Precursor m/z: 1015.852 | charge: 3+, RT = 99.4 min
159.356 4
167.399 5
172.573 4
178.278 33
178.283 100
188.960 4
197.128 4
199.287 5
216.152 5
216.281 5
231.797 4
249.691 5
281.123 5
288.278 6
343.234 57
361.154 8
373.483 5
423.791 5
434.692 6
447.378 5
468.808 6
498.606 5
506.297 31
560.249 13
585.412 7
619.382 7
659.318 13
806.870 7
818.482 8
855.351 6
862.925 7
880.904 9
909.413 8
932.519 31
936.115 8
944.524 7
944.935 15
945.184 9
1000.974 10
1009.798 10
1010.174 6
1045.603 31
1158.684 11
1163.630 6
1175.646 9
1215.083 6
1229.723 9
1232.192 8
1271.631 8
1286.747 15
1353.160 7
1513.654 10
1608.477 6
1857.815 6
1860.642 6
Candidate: MAQTGAVSFDAGTFEVFGALLNGAALYPVK
Posterior probability: 0.90
Modified residues: none | Formula: C140H213N33O41S | Monoisotopic mass: 3044.5317 Da | Bond coverage: 12 of 29 | Protein's organism: Bacillus subtilis | Observed mass: 3044.534 Da
Marked peaks: y3+ (343.234), y10+ (1045.603), y9+ (932.519), y4+ (506.297), y13+ (1286.747), b7+ (659.318), b6+ (560.249), y11+ (1158.684), b15+ (1513.654), y12+ (1229.723), y8+ (818.482), y5+ (619.382), parent-NH3+++ (1010.174)

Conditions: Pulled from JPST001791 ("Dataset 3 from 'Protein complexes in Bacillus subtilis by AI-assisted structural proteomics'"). Organism: Bacillus subtilis subsp. subtilis str. 168. Conditions of this sample: strain: 168; material: cells, soluble proteome; treatment: in-cell crosslinking with DSSO; extract: crosslinked peptides enriched by cation exchange and size exclusion chromatography. Digestion was done with trypsin. Analysis was carried out on Orbitrap Fusion Lumos.